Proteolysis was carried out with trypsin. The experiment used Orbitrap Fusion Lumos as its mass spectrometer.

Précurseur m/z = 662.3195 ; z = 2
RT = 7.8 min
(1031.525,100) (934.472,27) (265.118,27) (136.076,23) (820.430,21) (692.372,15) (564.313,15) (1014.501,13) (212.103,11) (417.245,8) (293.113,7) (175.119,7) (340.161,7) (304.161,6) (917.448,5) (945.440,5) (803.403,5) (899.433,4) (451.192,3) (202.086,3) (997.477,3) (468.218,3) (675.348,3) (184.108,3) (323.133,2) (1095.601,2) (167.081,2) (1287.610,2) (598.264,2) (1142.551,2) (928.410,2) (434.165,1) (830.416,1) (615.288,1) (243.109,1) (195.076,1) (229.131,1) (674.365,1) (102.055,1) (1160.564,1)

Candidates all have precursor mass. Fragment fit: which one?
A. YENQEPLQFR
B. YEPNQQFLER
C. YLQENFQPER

Best fit: B

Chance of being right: 99%
Peak identities: 175.119 y1 | 304.161 y2 | 417.245 y3 | 564.313 y4 | 692.372 y5 | 820.430 y6 | 934.472 y7 | 1031.525 y8 | 1160.564 y9 | 293.113 b2 | 674.365 y5-H2O | 675.348 y5-NH3 | 803.403 y6-NH3 | 917.448 y7-NH3 | 1014.501 y8-NH3 | 1142.551 y9-H2O | 265.118 a2 | 184.108 internal PN-CO | 212.103 internal PN | 243.109 internal NQ | 340.161 internal PNQ | 468.218 internal PNQQ | 615.288 internal PNQQF | 102.055 imm E | 136.076 imm Y